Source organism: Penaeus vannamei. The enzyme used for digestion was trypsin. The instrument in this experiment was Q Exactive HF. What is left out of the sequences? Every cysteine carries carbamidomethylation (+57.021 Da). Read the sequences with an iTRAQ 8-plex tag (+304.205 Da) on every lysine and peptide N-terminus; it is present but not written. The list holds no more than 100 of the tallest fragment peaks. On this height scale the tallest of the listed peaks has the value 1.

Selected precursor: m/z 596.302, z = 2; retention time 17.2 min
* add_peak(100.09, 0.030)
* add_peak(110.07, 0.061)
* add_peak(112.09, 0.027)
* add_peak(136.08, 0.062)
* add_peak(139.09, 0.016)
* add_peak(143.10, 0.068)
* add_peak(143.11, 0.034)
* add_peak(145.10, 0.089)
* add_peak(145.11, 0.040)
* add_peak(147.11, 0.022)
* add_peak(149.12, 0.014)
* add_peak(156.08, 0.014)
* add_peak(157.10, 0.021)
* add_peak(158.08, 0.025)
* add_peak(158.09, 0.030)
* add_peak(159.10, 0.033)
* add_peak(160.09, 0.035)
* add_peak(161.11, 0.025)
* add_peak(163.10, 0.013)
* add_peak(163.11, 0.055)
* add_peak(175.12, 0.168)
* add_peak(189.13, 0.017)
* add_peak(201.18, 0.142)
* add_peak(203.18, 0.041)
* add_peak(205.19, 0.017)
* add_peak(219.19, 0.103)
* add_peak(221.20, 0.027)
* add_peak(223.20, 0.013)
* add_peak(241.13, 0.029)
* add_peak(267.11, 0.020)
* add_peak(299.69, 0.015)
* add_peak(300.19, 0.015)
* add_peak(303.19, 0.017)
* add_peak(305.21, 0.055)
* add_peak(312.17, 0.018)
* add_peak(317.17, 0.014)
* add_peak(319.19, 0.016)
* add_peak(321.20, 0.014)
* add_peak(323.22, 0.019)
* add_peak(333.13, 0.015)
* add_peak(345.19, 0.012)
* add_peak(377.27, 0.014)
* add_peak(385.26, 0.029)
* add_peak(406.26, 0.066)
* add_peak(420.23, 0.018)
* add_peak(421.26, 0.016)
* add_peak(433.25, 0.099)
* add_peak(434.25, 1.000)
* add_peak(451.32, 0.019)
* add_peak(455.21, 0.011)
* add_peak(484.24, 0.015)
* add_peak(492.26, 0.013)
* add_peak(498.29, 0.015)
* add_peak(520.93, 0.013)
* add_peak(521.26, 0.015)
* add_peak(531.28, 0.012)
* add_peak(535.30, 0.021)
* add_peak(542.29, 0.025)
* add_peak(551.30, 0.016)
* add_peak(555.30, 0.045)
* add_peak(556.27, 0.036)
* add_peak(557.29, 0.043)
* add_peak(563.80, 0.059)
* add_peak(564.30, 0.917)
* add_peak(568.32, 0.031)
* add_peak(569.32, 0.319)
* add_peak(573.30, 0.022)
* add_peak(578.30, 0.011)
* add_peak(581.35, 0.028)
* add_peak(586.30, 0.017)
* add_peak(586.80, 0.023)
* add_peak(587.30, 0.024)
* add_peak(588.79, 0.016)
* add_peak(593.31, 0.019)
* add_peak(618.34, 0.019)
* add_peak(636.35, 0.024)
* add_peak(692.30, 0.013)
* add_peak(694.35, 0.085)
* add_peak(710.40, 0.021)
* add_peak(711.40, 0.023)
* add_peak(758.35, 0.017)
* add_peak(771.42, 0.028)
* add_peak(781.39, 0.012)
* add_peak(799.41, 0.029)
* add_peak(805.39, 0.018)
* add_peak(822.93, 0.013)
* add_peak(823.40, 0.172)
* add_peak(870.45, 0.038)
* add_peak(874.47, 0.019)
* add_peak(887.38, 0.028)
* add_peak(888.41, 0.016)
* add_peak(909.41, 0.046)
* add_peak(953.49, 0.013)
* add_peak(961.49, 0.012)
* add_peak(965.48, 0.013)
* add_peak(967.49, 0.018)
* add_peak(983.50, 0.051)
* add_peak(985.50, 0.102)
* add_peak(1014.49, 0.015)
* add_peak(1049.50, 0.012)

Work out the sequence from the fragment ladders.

Given a precursor m/z of 596.302 and a charge of 2+, the neutral mass equals 1190.589 Da.

The y ions, taken from the C-terminus, build up from water plus a proton (19.018):
y1 175.12: +156.10 = R
y 556.27: +381.15 = a gap of unknown composition
y 758.35: +202.08 = perhaps A + M, or T + T (order unknown)
Subtracting the last y ion from MH+: 433.25 = E with the terminal +304.21

Start at 1.007 (a proton) and follow the b series from the N-terminus:
b1 434.25: +433.24 = E with the terminal +304.21
b2 535.30: +101.05 = T
b3 636.35: +101.05 = T
b4 799.41: +163.06 = Y
b5 870.45: +71.04 = A
Between the last b ion and the whole peptide (MH+ - H2O): 303.14 = perhaps M(+15.99) + R (order unknown)

From b 870.45, y 175.12 and the neutral mass: 147.03 = M(+15.99)

Sequence matched: ETTYAM(ox)R (theoretical mass 1190.591 Da).

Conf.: 95%
Ions assigned:
| m/z | ion |
|---|---|
| 112.09 | immonium R-NH3 |
| 136.08 | immonium Y |
| 158.09 | y1-NH3 |
| 175.12 | y1 |
| 305.21 | intact tag |
| 406.26 | a1 |
| 434.25 | b1 |
| 492.26 | y4-CH4SO |
| 535.30 | b2 |
| 556.27 | y4 |
| 564.30 | precursor-CH4SO(2+) |
| 587.30 | precursor-H2O(2+) |
| 593.31 | y5-CH4SO |
| 618.34 | b3-H2O |
| 636.35 | b3 |
| 694.35 | y6-CH4SO |
| 758.35 | y6 |
| 771.42 | a4 |
| 781.39 | b4-H2O |
| 799.41 | b4 |
| 870.45 | b5 |
| 953.49 | b6-CH4SO |